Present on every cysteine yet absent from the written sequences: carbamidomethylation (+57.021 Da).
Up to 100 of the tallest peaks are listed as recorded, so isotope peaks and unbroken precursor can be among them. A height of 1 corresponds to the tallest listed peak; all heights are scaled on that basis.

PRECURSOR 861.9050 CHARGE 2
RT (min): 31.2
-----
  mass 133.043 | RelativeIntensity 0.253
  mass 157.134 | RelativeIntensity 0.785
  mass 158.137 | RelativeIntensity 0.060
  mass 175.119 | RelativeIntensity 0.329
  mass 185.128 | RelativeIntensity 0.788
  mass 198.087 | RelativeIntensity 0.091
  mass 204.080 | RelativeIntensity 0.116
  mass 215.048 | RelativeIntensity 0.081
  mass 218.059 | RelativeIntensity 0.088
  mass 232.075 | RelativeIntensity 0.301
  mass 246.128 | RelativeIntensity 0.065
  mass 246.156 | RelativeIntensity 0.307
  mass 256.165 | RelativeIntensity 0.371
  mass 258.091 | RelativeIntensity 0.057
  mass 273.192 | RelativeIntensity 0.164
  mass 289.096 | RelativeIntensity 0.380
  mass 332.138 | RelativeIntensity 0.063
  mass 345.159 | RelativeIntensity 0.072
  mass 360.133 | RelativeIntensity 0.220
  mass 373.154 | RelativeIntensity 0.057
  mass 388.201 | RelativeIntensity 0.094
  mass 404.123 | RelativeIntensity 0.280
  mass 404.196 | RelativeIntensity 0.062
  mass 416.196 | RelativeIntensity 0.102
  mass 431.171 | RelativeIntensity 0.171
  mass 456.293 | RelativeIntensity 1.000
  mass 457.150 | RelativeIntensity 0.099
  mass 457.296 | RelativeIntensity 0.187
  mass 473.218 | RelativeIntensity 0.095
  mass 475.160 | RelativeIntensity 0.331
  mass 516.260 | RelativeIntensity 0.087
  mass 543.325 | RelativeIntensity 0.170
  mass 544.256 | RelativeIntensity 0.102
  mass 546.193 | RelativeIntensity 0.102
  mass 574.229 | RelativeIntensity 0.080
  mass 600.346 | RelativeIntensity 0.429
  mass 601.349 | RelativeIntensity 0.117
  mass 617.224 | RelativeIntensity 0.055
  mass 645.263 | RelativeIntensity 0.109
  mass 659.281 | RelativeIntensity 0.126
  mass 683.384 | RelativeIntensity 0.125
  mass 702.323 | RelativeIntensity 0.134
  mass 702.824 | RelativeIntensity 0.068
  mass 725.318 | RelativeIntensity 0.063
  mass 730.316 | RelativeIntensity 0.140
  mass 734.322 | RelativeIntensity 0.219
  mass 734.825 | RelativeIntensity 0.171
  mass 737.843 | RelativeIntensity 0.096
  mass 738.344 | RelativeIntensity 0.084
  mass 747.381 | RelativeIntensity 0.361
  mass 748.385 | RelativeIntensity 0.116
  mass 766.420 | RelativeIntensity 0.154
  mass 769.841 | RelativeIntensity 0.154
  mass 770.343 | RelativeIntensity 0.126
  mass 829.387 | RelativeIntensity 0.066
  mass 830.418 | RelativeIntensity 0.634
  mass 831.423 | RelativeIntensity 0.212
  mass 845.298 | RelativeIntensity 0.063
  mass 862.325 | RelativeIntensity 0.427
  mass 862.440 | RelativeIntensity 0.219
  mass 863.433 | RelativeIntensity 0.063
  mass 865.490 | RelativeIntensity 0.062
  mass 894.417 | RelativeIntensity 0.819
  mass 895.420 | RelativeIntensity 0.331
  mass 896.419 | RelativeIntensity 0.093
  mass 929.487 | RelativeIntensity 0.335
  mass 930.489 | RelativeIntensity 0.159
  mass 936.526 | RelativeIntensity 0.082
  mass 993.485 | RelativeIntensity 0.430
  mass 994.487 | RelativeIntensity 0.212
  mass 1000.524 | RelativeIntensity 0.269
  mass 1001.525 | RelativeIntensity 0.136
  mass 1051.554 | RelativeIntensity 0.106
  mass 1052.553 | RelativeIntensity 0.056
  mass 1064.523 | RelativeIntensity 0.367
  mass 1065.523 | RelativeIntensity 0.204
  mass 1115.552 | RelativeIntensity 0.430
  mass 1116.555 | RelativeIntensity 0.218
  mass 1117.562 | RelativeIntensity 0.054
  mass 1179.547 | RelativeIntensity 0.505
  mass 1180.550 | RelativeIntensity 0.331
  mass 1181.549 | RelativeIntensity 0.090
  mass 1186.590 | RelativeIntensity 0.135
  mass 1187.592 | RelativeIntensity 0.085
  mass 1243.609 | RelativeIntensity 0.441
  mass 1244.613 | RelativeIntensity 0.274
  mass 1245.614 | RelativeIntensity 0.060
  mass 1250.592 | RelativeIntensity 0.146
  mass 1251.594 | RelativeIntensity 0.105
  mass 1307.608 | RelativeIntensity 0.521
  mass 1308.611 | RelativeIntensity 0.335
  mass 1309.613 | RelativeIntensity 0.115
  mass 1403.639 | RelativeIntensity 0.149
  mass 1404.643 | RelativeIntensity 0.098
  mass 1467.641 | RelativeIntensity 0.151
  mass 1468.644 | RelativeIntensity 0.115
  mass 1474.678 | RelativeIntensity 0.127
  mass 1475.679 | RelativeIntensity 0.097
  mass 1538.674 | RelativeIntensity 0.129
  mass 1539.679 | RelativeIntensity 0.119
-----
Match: AIACGADAVM(ox)M(ox)GSPLAR (0.99)
Monoisotopic mass: 1721.7899 Da
Precursor mass error: +3.2 ppm
Backbone bonds with an ion: 14 of 16
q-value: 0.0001
Observed mass: 1721.795 Da
Residues the ladder does not order: A1-I2, P14-L15
Identified fragments:
y1	175.119
y2	246.156
y4	456.293
y5	543.325
y6	600.346
y7	747.381
y8	894.417
y9	993.485
y10	1064.523
y11	1179.547
y12	1250.592
y13	1307.608
y14	1467.641
y14^2	734.322
y15	1538.674
y15^2	769.841
b2	185.128
b3	256.165
b4	416.196
b5	473.218
b6	544.256
b7	659.281
b8	730.316
b9	829.387
y7-CH4SO	683.384
y8-CH4SO	830.418
y9-CH4SO	929.487
y10-CH4SO	1000.524
y11-CH4SO	1115.552
y12-CH4SO	1186.590
y13-CH4SO	1243.609
y14-CH4SO	1403.639
y14-H2O^2	725.318
y15-CH4SO	1474.678
y15-CH4SO^2	737.843
a2	157.134
a4	388.201
a6	516.260
a8	702.323
internal AC-CO	204.080
internal CG	218.059
internal AC	232.075
internal ACG	289.096
internal IAC	345.159
internal ACGA	360.133
internal CGAD	404.123
Imm-C(cam)	133.043
a2 13C	158.137
y4 13C	457.296
y6 13C	601.349
y14^2 13C	734.825
y15-CH4SO^2 13C	738.344
y7 13C	748.385
y15^2 13C	770.343
y8-CH4SO 13C	831.423
y8 13C	895.420
y8 13C2	896.419
y9-CH4SO 13C	930.489
y9 13C	994.487
y10-CH4SO 13C	1001.525
y10 13C	1065.523
y11-CH4SO 13C	1116.555
y11-CH4SO 13C2	1117.562
y11 13C	1180.550
y11 13C2	1181.549
y12-CH4SO 13C	1187.592
y13-CH4SO 13C	1244.613
y13-CH4SO 13C2	1245.614
y12 13C	1251.594
y13 13C	1308.611
y13 13C2	1309.613
y14-CH4SO 13C	1404.643
y14 13C	1468.644
y15-CH4SO 13C	1475.679
y15 13C	1539.679

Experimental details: Digestion of the proteins employed trypsin. The measurements used Orbitrap Exploris 480 as the mass spectrometer and HCD for fragmentation.